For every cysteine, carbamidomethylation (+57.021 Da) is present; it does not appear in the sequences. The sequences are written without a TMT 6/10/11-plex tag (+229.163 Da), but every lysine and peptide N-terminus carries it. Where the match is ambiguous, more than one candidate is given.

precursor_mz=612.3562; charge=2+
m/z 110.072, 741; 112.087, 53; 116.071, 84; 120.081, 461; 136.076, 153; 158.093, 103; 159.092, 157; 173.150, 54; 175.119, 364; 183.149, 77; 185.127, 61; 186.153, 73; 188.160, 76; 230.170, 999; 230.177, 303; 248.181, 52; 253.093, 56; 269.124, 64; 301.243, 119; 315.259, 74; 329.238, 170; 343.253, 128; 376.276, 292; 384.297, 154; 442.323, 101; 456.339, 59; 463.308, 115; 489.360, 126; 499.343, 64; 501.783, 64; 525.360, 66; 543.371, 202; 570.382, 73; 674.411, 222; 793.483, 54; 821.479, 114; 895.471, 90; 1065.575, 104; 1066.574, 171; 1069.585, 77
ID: VITMFVQ[Deamidated]R
ID confidence: near certain
Molecular formula: C53[13C]4H95N12[15N]O14S
Precursor mass error: +2.6 ppm
Explained intensity: 47%
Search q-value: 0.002
Order not shown by the fragments: V6-Q7
Peaks accounted for:
m/z 110.072, 741 [?]; 112.087, 53 [imm. R-NH3]; 116.071, 84 [?]; 120.081, 461 [imm. F]; 136.076, 153 [?]; 158.093, 103 [y1-NH3]; 159.092, 157 [?]; 173.150, 54 [?]; 175.119, 364 [y1]; 183.149, 77 [?]; 185.127, 61 [?]; 186.153, 73 [?]; 188.160, 76 [?]; 230.170, 999 [whole tag]; 230.177, 303 [?]; 248.181, 52 [?]; 253.093, 56 [?]; 269.124, 64 [?]; 301.243, 119 [a1]; 315.259, 74 [?]; 329.238, 170 [b1]; 343.253, 128 [?]; 376.276, 292 [?]; 384.297, 154 [?]; 442.323, 101 [b2]; 456.339, 59 [?]; 463.308, 115 [?]; 489.360, 126 [?]; 499.343, 64 [?]; 501.783, 64 [?]; 525.360, 66 [b3-H2O]; 543.371, 202 [b3]; 570.382, 73 [?]; 674.411, 222 [b4]; 793.483, 54 [a5]; 821.479, 114 [b5]; 895.471, 90 [y7]; 1065.575, 104 [?]; 1066.574, 171 [?]; 1069.585, 77 [?]

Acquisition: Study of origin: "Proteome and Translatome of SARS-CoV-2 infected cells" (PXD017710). Source organism: Homo sapiens. Sample conditions: run type: fraction series; material: cells; fraction: 7. Proteolysis was carried out with trypsin. Instrument and fragmentation method: Q Exactive HF, HCD.